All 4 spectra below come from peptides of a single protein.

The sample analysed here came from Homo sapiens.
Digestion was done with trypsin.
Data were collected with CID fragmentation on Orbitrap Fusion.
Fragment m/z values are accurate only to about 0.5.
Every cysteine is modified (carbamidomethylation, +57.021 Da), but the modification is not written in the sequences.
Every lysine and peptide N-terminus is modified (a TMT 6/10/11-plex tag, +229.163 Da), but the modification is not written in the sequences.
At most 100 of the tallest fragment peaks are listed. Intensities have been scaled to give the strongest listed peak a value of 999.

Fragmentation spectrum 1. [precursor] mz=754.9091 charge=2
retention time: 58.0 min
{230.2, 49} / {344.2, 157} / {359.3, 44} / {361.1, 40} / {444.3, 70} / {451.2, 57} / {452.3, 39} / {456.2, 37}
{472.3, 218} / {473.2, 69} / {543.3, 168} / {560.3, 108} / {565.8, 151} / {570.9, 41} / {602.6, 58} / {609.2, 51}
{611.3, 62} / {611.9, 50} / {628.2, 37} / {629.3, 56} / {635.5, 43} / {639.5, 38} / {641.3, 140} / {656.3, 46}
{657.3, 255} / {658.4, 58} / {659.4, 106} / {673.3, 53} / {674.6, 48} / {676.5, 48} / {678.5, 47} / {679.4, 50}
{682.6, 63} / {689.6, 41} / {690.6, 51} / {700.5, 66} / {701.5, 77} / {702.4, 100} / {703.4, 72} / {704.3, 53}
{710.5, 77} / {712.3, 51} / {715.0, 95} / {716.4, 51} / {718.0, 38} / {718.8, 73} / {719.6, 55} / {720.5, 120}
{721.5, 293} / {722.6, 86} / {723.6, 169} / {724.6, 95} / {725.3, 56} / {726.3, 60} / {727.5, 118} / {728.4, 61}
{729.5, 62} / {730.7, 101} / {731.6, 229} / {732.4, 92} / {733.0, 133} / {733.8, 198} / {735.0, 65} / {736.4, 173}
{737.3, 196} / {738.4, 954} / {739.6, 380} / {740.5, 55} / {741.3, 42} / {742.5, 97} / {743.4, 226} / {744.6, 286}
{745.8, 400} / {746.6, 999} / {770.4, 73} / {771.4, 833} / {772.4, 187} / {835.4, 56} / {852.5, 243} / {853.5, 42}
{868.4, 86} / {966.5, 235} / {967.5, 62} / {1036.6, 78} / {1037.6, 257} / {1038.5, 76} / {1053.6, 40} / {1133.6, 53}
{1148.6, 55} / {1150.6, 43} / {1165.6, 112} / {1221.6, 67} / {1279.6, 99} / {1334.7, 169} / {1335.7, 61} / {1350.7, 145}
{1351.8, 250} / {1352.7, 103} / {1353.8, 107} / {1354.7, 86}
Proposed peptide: NQANNPPANALR (99%)
Peak assignments: 344.2 (b1+), 359.3 (y3+), 444.3 (a2+), 456.2 (y4-NH3+), 472.3 (b2+), 543.3 (b3+), 629.3 (a4+), 641.3 (y6+), 657.3 (b4+), 658.4 (b4+ 13C), 720.5 (y7-H2O+), 738.4 (y7+), 739.6 (y7+ 13C), 743.4 (a5+), 745.8 (prec-H2O++), 771.4 (b5+), 772.4 (b5+ 13C), 835.4 (y8-NH3+), 852.5 (y8+), 853.5 (y8+ 13C), 868.4 (b6+), 966.5 (y9+), 967.5 (y9+ 13C), 1036.6 (b8+), 1037.6 (y10+), 1038.5 (y10+ 13C), 1133.6 (b9-NH3+), 1148.6 (y11-NH3+), 1150.6 (b9+), 1165.6 (y11+), 1221.6 (b10+), 1334.7 (b11+), 1335.7 (b11+ 13C)

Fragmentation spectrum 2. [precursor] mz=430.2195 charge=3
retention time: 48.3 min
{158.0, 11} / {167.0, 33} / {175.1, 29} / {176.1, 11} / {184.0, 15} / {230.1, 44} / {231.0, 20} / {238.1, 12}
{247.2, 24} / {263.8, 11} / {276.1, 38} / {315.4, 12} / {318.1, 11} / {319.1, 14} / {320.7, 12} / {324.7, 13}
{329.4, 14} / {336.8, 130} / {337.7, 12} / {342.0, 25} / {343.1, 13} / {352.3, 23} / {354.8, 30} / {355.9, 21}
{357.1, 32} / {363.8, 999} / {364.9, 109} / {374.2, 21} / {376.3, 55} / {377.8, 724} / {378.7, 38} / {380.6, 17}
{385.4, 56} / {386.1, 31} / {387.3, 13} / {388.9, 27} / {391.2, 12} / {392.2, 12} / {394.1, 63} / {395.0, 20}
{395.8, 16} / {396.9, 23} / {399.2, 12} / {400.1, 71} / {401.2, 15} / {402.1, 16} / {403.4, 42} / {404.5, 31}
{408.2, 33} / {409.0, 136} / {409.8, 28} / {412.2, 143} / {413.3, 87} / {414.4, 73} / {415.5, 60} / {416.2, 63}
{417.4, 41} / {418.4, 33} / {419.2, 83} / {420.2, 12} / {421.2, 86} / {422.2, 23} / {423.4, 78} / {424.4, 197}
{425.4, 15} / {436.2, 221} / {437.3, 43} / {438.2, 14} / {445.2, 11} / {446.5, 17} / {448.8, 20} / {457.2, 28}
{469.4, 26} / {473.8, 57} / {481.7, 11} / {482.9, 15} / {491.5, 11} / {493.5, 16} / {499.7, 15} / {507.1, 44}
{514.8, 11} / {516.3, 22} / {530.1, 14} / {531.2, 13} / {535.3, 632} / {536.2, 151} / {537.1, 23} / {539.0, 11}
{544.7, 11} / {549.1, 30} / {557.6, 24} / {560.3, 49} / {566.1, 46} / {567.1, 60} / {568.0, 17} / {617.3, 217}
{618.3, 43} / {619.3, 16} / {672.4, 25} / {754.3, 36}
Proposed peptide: LGCGHVCTR (99%)
Peak assignments: 175.1 (y1+), 276.1 (y2+), 336.8 (y5++), 377.8 (b5++), 419.2 (y3-NH3+), 420.2 (y3-NH3+ 13C), 424.4 (prec-H2O+++), 436.2 (y3+), 437.3 (y3+ 13C), 535.3 (y4+), 536.2 (y4+ 13C), 560.3 (b3+), 617.3 (b4+), 618.3 (b4+ 13C)

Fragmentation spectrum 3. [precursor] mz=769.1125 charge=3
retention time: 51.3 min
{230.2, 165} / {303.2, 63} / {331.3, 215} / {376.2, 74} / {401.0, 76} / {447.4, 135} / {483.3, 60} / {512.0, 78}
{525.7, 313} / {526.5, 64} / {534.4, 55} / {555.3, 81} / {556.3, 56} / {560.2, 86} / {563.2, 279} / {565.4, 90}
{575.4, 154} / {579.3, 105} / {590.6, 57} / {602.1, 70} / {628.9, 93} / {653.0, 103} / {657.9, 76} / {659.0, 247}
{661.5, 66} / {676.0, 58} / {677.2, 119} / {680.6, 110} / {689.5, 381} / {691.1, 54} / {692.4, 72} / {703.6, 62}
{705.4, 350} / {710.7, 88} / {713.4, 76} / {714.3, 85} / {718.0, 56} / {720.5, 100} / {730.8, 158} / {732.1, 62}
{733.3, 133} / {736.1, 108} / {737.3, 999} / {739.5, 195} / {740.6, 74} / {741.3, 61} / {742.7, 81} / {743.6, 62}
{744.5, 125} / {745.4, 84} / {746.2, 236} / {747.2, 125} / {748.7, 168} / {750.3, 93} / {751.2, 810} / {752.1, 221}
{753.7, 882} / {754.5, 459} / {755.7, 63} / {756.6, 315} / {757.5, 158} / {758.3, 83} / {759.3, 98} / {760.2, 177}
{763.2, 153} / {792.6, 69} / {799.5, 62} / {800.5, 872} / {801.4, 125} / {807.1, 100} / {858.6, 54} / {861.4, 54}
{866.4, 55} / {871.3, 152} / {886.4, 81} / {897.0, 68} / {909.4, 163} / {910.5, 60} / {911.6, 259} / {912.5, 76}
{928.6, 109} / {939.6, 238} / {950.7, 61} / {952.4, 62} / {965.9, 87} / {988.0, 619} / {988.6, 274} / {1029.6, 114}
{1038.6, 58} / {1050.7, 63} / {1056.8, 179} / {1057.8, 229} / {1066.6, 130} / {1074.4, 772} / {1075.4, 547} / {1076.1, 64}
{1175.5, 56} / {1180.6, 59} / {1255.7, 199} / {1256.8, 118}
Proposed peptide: TPHQKPTEQPQQAK (99%)
Peak assignments: 331.3 (b1+), 376.2 (y1+), 401.0 (y5++), 447.4 (y2+), 565.4 (b3+), 575.4 (y3+), 680.6 (b8-H2O++), 689.5 (b8++), 703.6 (y4+), 744.5 (b9-H2O++), 753.7 (b9++), 763.2 (prec-H2O+++), 800.5 (y5+), 801.4 (y5+ 13C), 807.1 (y10++), 871.3 (y11++), 911.6 (y6-NH3+), 912.5 (y6-NH3+ 13C), 928.6 (y6+), 939.6 (y12++), 965.9 (b13++), 988.0 (y13++), 1050.7 (b5+), 1057.8 (y7+), 1255.7 (y9+), 1256.8 (y9+ 13C)

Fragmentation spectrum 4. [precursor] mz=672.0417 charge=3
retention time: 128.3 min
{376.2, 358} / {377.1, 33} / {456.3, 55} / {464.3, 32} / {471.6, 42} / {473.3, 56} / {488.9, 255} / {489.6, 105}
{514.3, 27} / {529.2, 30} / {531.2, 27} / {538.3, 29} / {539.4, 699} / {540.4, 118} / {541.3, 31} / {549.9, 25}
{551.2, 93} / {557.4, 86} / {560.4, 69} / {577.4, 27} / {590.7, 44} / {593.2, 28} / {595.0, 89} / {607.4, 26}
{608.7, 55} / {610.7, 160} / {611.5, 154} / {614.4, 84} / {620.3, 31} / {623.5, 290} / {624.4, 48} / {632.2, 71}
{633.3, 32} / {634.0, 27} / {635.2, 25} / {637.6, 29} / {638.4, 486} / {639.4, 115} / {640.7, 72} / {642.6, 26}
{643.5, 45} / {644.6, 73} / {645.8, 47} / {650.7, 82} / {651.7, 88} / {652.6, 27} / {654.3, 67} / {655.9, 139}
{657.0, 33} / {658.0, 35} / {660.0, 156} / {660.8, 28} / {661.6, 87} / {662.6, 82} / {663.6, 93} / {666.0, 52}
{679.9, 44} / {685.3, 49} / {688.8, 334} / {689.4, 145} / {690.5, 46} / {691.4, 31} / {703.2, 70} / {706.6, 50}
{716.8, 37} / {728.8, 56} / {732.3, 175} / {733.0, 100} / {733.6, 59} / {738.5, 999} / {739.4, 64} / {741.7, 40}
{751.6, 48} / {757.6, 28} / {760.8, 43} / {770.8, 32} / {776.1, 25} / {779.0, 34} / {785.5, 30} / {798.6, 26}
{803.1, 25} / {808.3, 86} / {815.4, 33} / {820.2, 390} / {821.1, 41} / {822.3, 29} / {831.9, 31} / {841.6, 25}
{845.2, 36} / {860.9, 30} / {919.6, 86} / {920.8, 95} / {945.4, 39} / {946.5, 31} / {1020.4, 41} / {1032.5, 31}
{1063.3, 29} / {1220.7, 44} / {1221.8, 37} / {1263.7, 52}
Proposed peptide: IITPMCSSSGIVYK (99%)
Peak assignments: 376.2 (y1+), 377.1 (y1+ 13C), 456.3 (b2+), 539.4 (y2+), 540.4 (y2+ 13C), 551.2 (b8-H2O++), 557.4 (b3+), 595.0 (b9-H2O++), 623.5 (b10-H2O++), 638.4 (y3+), 639.4 (y3+ 13C), 654.3 (b4+), 688.8 (b11++), 738.5 (b12++), 751.6 (y4+), 785.5 (b5+), 808.3 (y5+), 820.2 (b13++), 945.4 (b6+), 1032.5 (b7+), 1263.7 (b10+)

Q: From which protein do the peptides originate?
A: NFX1-type zinc finger-containing protein 1 (ZNFX1, Q9P2E3).